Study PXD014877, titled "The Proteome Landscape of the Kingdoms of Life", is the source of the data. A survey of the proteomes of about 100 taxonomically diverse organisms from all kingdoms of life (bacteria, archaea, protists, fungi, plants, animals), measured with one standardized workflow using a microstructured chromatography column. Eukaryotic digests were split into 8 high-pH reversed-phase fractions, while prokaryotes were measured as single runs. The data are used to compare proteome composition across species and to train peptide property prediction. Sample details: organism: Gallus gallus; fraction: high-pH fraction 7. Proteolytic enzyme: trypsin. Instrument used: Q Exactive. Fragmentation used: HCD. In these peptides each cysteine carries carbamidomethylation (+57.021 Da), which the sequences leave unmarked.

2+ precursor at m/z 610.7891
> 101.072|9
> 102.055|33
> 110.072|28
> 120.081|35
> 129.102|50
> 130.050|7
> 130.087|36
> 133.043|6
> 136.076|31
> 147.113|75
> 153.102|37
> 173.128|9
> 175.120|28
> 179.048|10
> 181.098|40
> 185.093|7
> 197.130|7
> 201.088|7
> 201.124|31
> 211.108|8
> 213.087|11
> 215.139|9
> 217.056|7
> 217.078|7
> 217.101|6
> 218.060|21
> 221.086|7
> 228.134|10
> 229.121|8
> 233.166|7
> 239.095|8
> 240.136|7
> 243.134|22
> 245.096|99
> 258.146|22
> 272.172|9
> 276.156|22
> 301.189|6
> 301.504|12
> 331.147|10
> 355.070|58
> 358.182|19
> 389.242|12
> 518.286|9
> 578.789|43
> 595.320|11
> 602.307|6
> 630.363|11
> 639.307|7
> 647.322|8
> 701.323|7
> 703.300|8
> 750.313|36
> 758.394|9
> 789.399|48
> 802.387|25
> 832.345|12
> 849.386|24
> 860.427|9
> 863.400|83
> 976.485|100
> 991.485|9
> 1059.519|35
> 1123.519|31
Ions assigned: y1 = 147.11; y2 = 276.16; y3 = 389.24; y4 = 518.29; y5 = 647.32; y7 = 863.40; y8 = 976.49; y9 = 1123.52; b2 = 245.10; b3 = 358.18; b6 = 703.30; b7 = 832.35; y1-H2O = 129.10; y1-NH3 = 130.09; y2-H2O = 258.15; y9-CH4SO = 1059.52; b2-CH4SO = 181.10; a2 = 217.10; parent-CH4SO++ = 578.79; imm. E = 102.06
Peptide matches:
1) PM[Oxidation]LSEEELEK (99%)
Modified residues: oxidation on M2; Formula: C51H85N11O21S; Bond coverage: 8 of 9; Observed mass: 1219.564 Da